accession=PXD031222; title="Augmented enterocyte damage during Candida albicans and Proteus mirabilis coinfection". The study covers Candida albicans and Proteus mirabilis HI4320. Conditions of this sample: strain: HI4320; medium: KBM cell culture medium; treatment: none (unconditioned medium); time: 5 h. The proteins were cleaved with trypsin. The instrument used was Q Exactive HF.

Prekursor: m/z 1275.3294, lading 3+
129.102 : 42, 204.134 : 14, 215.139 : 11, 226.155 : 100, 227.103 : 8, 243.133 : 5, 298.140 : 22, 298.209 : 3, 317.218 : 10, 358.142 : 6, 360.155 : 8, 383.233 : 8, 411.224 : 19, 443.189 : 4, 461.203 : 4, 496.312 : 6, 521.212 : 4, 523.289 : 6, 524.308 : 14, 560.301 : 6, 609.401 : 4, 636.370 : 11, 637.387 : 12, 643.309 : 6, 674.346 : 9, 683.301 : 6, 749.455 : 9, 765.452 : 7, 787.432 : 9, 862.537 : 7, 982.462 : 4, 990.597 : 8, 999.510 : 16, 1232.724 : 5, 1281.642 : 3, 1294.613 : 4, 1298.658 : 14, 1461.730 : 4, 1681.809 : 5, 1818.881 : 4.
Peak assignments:
y_1-H2O	129.102
y_2	204.134
a_2	215.139
b_2	243.133
int(PEA)	298.140
y_3	317.218
int(PFD)	360.155
int(PEAI)	411.224
int(PFDT)	461.203
int(HGYY)	521.212
int(PKPEA)	523.289
int(PEAIL)	524.308
y_5	560.301
int(PKPEAI)	636.370
int(PEAILL)	637.387
y_6	674.346
int(PDINNE)	683.301
y_7	787.432
y_9	999.510
b_11	1232.724
y_12-NH3	1281.642
y_12	1298.658
y_13	1461.730
y_15	1681.809
Best candidate: ELPKPEAILLQPFDTVTIHGYYPTTPDINNEIGK (highly likely)
Mods: none
Molecular formula: C176H271N41O54
Calculated mass: 3822.9720 Da
Mass error: -1.5 ppm
Bond coverage: 11 of 33
Taxon: Proteus mirabilis
Observed mass: 3822.966 Da
Stretches of unproven order: E1-L2, P3-Q11, P12-H19, G20-Y21, P23-T25, P26-D27, N30-E31, G33-K34